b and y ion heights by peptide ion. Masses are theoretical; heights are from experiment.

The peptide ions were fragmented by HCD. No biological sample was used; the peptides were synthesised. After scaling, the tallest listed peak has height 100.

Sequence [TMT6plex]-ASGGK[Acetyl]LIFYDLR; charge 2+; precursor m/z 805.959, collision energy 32
175.1190 13 y1
288.2030 100 y2
301.2073 11 b1
388.2393 5 b2
393.2396 4 b6^2
403.2299 2 y3
445.2608 2 b3
449.7816 3 b7^2
502.2823 2 b4
523.3158 1 b8^2
566.2933 1 y4
672.3878 12 b5
713.3617 3 y5
785.4719 22 b6
826.4457 3 y6
898.5559 17 b7
939.5298 2 y7
1045.6244 7 b8
1109.6354 1 y8
1166.6569 2 y9
1208.6876 2 b9
1223.6783 3 y10
1310.7103 7 y11
1323.7146 26 b10
1436.7987 1 b11

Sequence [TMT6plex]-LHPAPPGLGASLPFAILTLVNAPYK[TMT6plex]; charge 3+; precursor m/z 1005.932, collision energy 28
376.2757 60 y1
614.3560 20 b11^2
636.3918 100 y3
648.4031 40 b4
707.4290 40 y4
821.4719 60 y5
828.4772 80 b15^2
885.0192 60 b16^2
920.5403 40 y6
941.5612 20 b17^2
992.0851 20 b18^2
1340.7888 20 b12

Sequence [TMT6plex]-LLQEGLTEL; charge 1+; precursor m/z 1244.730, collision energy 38
343.2543 100 b1
456.3383 62 b2
584.3969 43 b3
713.4395 27 b4
770.4610 33 b5
883.5450 10 b6
984.5927 5 b7
1113.6353 3 b8

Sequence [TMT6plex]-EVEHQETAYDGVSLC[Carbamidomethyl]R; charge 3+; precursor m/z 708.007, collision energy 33
175.1190 16 y1
335.1496 4 y2
359.2128 7 b1
362.6950 46 b4^2
426.7243 100 b5^2
448.2337 4 y3
458.2812 9 b2
491.2456 81 b6^2
535.2657 21 y4
541.7694 45 b7^2
577.2880 26 b8^2
587.3238 64 b3
634.3341 5 y5
658.8196 5 b9^2
691.3556 73 y6
716.3331 15 b10^2
724.3827 65 b4
744.8439 8 b11^2
794.3781 2 b12^2
806.3825 44 y7
852.4413 4 b5
969.4459 42 y8
981.4839 5 b6
1040.4829 27 y9
1141.5306 26 y10
1270.5732 17 y11
1398.6318 3 y12

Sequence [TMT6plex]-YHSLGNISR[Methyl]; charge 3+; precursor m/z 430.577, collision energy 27
189.1346 7 y1
252.1505 5 y4^2
265.6499 41 b2^2
276.1666 12 y2
309.1659 58 b3^2
337.2032 1 y6^2
365.7079 7 b4^2
380.7192 1 y7^2
389.2507 11 y3
393.2336 12 b1
394.2186 13 b5^2
449.2487 2 y8^2
451.2401 12 b6^2
503.2936 19 y4
507.7821 2 b7^2
530.2924 28 b2
560.3151 100 y5
617.3245 19 b3
673.3992 21 y6
760.4312 10 y7
787.4300 8 b5

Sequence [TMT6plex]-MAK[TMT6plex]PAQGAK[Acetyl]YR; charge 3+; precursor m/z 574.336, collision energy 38
175.1190 82 y1
338.1823 6 y2
361.2107 43 b1
395.2565 100 b3^2
432.2478 26 b2
443.7829 3 b4^2
479.3014 25 b5^2
508.2878 5 y3
543.3307 34 b6^2
571.8414 47 b7^2
579.3250 8 y4
607.3600 64 b8^2
636.3464 27 y5
645.3800 31 y9^2
680.8986 51 y10^2
692.4128 58 b9^2
764.4050 16 y6
773.9445 21 b10^2
789.5057 5 b3
835.4421 9 y7
932.4948 93 y8

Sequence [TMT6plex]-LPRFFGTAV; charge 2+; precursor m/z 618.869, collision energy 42
118.0863 23 y1
189.1234 32 y2
343.2543 100 b1
372.2419 4 b4^2
440.3070 3 b2
445.7761 4 b5^2
474.2869 7 b6^2
494.2609 1 y5
524.8107 15 b7^2
560.3292 9 b8^2
596.4081 3 b3
641.3293 1 y6
797.4304 4 y7
894.4832 39 y8
947.5665 2 b6
1048.6141 2 b7
1119.6512 1 b8